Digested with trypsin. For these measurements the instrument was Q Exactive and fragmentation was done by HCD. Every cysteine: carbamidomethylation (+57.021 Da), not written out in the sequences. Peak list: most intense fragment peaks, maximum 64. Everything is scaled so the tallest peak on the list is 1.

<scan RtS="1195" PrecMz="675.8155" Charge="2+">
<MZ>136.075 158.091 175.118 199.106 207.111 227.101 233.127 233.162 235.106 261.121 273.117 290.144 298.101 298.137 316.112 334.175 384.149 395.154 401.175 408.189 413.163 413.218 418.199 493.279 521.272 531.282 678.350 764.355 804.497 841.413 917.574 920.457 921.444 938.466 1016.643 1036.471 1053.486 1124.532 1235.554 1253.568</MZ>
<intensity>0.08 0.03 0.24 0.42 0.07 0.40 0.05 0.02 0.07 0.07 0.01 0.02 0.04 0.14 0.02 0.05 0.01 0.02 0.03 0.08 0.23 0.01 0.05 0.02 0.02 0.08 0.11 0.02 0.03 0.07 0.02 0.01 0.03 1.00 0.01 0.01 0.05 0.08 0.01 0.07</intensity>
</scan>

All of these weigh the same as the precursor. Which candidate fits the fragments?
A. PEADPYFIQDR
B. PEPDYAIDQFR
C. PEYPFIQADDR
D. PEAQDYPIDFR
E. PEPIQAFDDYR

Candidate A: PEADPYFIQDR. Tally of matched b and y ions: 13 for A, 5 for B, 5 for C, 6 for D and 4 for E.

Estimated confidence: 99%
Assigned peaks: y7 at 938.466 | a2 at 199.106 | b2 at 227.101 | y1 at 175.118 | b4 at 413.163 | b3 at 298.137 | y5 at 678.350 | y9 at 1124.532 | y4 at 531.282 | internal-PYF at 408.189 | imm. Y at 136.075 | y6 at 841.413 | internal-PY at 261.121 | y10 at 1253.568 | y3 at 418.199 | internal-PY-CO at 233.127 | y8 at 1053.486 | internal-EAD-H2O at 298.101 | y7-NH3 at 921.444 | y3-NH3 at 401.175 | y1-NH3 at 158.091 | b4-H2O at 395.154 | internal-PYFI at 521.272 | y2 at 290.144 | internal-EAD at 316.112 | internal-PYFIQD at 764.355 | y10-H2O at 1235.554 | y7-H2O at 920.457 | y2-NH3 at 273.117 | y8-NH3 at 1036.471